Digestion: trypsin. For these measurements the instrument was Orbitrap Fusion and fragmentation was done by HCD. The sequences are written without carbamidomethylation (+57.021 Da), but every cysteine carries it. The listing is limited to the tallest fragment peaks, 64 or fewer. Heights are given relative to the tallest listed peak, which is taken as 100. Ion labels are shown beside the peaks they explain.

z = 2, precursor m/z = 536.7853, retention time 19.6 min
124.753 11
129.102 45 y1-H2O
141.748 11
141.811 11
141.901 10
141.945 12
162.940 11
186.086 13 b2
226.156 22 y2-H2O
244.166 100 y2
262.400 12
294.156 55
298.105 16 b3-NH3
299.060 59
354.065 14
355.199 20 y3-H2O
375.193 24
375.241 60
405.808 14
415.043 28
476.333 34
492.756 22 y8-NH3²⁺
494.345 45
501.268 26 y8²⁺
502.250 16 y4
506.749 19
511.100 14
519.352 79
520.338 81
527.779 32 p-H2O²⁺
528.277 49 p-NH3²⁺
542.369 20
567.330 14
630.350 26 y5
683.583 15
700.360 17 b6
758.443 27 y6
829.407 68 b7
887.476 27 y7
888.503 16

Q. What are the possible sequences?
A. ANEKKEEPK [0.99]

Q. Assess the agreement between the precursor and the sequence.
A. The computed m/z is 536.7853; the error is therefore 0.0 ppm.

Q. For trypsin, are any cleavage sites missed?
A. The sequence shows 2: after K4 and K5.